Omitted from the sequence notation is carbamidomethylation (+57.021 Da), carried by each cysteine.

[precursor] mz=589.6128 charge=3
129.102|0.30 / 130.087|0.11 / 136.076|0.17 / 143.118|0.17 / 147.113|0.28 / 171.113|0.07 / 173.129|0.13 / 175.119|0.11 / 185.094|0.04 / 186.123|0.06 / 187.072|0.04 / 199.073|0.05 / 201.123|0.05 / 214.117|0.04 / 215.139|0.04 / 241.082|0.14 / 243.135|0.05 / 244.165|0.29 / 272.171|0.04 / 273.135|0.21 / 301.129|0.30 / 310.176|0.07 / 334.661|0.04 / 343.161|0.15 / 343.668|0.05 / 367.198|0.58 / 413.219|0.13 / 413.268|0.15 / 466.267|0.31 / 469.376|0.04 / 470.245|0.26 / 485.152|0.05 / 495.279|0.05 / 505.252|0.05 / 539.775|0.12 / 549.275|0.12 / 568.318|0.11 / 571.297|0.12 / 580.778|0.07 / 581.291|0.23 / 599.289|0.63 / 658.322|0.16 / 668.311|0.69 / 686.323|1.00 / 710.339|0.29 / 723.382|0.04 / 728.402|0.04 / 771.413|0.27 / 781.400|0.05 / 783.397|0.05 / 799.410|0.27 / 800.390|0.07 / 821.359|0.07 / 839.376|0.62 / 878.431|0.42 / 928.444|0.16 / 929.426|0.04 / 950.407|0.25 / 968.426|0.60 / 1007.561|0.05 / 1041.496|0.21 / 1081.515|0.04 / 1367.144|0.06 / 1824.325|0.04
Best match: RNAAGESLEEEDVGYK
Est. probability: 0.99
Error: +2.7 ppm
Share of listed intensity explained: 69%
Bond coverage: 12 of 15
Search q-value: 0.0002
Source protein: OPT oligopeptide transporter (SMACR_03063, A0A8S8ZU29)
Location: 531-546
Neutral mass: 1765.817 Da
What each peak is: y1-H2O (129.102), y1-NH3 (130.087), Y immonium (136.076), y1 (147.113), int SL-CO (173.129), int GE (187.072), int SL (201.123), int LE-CO (215.139), int LE (243.135), y2 (310.176), b7-H2O^2 (334.661), b7^2 (343.668), y3 (367.198), b4 (413.219), y4 (466.267), b5 (470.245), a6 (571.297), y5 (581.291), b6 (599.289), b7-H2O (668.311), b7 (686.323), y6 (710.339), a8 (771.413), b8-H2O (781.400), b8 (799.410), y7-H2O (821.359), y7 (839.376), b9 (928.444), y8-H2O (950.407), y8 (968.426), y9 (1081.515)

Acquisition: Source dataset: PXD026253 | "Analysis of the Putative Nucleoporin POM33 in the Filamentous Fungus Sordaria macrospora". Sample species: Sordaria macrospora. Sample conditions: material: mycelium; medium: biomalt maize medium (BMM), liquid; time: 3 days growth; extract: anti-TagRFP-T pulldown, in-gel tryptic digest. For digestion, trypsin was used. Instrument | Q Exactive HF. Multiply charged fragments may be listed at their singly charged m/z, since the data were charge-deconvoluted.